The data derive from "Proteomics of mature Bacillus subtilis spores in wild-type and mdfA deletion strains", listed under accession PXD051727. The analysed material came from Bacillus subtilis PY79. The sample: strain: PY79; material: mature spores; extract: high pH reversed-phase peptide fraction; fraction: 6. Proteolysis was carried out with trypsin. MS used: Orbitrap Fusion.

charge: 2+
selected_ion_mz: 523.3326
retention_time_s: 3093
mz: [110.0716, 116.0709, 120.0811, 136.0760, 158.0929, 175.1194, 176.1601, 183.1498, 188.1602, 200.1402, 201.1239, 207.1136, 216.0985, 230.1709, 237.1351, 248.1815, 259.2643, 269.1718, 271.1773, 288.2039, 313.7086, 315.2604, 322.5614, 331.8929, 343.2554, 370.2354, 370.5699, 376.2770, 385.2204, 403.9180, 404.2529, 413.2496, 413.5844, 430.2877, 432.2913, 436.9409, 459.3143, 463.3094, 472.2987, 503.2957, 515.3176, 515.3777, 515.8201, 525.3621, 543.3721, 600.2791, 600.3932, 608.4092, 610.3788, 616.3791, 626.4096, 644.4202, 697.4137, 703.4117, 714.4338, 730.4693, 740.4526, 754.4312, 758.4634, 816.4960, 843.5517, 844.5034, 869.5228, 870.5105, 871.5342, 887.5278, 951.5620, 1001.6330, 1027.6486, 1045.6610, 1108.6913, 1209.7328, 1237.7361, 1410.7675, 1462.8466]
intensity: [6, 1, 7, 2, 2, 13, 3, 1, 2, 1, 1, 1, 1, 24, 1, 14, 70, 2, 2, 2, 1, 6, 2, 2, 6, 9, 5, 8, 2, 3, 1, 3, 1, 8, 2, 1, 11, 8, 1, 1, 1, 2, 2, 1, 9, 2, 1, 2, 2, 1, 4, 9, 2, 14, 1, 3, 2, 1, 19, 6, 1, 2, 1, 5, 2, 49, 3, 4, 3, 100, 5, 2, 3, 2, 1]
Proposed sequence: (+229.16)-ISITNIR
Estimated confidence: very strong, 99%
Formula: C43[13C]4H85N12[15N]O13
Calculated monoisotopic mass: 1044.6494 Da
Precursor mass error: +1.2 ppm
Protein: Prephenate dehydrogenase (tyrA, P20692)
Protein positions: 324-330
Organism: Bacillus subtilis
Neutral mass: 1044.651 Da
Stretches of unproven order: none
What each peak is:
- y1-NH3+, 158.0929
- y1+, 175.1194
- cleaved tag, 230.1709
- y2-NH3+, 271.1773
- y2+, 288.2039
- a1+, 315.2604
- b1+, 343.2554
- y3-NH3+, 385.2204
- b2+, 430.2877
- y4+, 503.2957
- a3+, 515.3777
- b3-H2O+, 525.3621
- b3+, 543.3721
- y5+, 616.3791
- b4-H2O+, 626.4096
- b4+, 644.4202
- y6+, 703.4117
- a5+, 730.4693
- b5-H2O+, 740.4526
- b5+, 758.4634
- precursor+, 1045.6610